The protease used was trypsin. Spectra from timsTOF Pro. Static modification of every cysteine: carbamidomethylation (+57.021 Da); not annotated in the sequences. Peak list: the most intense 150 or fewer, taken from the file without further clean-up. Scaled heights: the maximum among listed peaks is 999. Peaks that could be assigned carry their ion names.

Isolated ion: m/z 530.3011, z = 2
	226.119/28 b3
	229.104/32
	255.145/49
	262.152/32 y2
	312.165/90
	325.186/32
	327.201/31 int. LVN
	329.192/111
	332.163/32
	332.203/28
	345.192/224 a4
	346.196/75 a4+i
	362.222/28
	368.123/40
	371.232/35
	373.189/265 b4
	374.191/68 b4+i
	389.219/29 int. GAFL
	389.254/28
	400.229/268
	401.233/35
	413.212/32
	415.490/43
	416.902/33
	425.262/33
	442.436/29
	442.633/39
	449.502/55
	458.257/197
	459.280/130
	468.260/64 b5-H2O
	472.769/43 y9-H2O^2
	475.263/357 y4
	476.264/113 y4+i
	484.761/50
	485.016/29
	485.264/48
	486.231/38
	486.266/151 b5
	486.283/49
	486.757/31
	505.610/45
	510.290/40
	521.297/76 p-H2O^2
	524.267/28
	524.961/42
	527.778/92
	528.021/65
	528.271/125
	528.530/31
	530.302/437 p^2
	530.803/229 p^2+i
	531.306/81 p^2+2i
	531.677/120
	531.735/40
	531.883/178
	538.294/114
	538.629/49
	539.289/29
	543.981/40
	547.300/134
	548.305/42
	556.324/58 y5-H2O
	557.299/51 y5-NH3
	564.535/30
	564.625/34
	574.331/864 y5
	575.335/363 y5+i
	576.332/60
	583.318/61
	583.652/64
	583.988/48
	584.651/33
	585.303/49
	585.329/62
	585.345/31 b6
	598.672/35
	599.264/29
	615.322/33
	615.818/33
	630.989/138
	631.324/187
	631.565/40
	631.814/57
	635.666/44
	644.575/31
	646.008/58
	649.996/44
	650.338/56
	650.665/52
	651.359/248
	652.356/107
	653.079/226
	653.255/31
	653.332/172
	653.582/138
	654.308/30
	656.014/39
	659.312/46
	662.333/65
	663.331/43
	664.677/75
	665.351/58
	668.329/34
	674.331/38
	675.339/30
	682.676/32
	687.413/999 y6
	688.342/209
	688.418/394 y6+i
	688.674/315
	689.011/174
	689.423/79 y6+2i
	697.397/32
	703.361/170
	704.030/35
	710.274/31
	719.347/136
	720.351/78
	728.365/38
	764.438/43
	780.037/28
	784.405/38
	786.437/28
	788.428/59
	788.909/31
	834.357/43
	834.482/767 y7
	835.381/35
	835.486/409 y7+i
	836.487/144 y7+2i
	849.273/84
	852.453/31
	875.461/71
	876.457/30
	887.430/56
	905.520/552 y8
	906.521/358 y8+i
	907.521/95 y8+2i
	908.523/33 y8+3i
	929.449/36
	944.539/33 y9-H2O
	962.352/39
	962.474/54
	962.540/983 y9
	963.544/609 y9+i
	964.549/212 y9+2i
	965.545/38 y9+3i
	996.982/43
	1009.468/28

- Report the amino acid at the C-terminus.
  It is arginine (R).

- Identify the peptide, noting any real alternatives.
  1. PGAFLVNVSR (confidence 0.99)

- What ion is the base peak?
  The peak at m/z 687.413 belongs to y6, i.e. the last 6 residues (LVNVSR), charge 1+.

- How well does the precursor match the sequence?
  The calculated value is m/z 530.3009, and the resulting error is +0.3 ppm.